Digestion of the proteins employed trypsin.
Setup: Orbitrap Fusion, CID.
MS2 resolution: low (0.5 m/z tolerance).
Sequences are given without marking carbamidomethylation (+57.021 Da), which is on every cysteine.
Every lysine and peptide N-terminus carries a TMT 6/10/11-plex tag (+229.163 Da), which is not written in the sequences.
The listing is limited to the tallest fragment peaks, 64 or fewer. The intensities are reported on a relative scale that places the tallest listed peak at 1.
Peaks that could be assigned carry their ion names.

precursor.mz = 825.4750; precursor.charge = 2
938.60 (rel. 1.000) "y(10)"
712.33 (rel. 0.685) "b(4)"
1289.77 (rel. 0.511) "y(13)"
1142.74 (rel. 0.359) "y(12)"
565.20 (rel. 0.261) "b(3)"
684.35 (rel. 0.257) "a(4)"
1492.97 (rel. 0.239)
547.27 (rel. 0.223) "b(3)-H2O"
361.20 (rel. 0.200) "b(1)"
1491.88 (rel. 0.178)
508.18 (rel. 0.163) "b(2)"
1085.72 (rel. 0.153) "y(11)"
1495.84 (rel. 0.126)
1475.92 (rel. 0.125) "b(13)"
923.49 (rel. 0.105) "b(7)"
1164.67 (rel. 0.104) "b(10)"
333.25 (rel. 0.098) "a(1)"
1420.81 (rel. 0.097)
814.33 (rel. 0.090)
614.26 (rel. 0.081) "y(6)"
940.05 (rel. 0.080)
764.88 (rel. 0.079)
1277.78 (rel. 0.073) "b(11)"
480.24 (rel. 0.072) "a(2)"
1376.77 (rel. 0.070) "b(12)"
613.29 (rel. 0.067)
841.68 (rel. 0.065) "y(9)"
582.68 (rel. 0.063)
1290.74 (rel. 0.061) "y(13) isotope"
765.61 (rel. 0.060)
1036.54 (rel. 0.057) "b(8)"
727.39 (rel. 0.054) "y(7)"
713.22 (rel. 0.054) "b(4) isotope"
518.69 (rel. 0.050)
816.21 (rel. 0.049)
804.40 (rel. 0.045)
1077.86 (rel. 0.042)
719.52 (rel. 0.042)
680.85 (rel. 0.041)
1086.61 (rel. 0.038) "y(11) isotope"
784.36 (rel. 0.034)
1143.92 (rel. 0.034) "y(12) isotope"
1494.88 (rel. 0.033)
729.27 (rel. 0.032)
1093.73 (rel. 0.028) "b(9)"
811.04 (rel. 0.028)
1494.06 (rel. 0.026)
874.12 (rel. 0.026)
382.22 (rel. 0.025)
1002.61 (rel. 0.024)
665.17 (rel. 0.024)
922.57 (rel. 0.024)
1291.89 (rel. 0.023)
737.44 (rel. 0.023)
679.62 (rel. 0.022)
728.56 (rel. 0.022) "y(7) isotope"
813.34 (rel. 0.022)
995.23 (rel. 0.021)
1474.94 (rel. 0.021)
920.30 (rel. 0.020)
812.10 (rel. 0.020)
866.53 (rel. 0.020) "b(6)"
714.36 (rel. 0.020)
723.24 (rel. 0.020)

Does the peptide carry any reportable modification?
No modifications to list.

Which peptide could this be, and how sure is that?
MFGFPGGLGALVVR (99%)

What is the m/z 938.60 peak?
At m/z 938.60 the ion is y(10), which denotes the last 10 residues (PGGLGALVVR), charge 1+.

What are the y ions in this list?
y6, y7, y9, y10, y11, y12 and y13.